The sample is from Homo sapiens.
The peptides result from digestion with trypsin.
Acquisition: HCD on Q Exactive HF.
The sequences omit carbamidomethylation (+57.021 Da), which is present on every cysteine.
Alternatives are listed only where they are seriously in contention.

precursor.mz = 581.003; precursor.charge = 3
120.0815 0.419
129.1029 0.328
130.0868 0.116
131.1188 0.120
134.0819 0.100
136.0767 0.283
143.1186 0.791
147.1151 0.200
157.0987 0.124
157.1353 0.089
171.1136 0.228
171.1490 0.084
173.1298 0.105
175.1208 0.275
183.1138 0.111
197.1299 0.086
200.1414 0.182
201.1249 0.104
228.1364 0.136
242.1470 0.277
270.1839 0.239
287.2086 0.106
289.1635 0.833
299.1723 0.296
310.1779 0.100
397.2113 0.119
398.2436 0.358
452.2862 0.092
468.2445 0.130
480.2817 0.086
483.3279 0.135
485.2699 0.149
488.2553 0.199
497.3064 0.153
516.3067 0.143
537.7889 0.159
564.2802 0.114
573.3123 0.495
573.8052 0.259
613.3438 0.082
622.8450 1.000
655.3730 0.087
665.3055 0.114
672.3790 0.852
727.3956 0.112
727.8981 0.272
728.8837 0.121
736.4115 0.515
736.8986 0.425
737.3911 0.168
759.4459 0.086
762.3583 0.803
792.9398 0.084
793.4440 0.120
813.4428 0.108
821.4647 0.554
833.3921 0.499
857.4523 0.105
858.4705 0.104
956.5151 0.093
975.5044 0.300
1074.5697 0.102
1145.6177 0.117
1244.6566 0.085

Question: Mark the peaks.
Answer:
175.1208	y1 +R
289.1635	y2 +N
665.3055	y6
762.3583	y7 +P
833.3921	y8 +A
975.5044	y9 +K[Methyl]
488.2553	y9²⁺
1074.5697	y10 +V
537.7889	y10²⁺
1145.6177	y11 +A
573.3123	y11²⁺
622.8450	y12²⁺ +V
672.3790	y13²⁺ +V
736.4115	y14²⁺ +Q
792.9398	y15²⁺ +L
821.4647	y16²⁺ +G
157.0987	b2 +VG
270.1839	b3 +L
398.2436	b4 +Q
497.3064	b5 +V
727.3956	y14-H2O²⁺
727.8981	y14-NH3²⁺
480.2817	b5-NH3
129.1029	a2
143.1186	internal GL-CO
171.1136	internal GL
200.1414	internal QV-CO
228.1364	internal QV
299.1723	internal GLQ
120.0815	imm. F
793.4440	y15²⁺ iso1

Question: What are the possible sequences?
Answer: VGLQVVAVK[Methyl]APGFGDNR
Assignment confidence: 90%

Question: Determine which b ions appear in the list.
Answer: b2, b3, b4 and b5.

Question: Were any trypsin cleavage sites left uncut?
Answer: No missed sites.

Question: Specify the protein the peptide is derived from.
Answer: 60 kDa heat shock protein, mitochondrial (HSPD1, P10809), residues 293 to 309.

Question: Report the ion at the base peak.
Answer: m/z 622.8450 is y12²⁺: the last 12 residues (VAVKAPGFGDNR), charge 2+.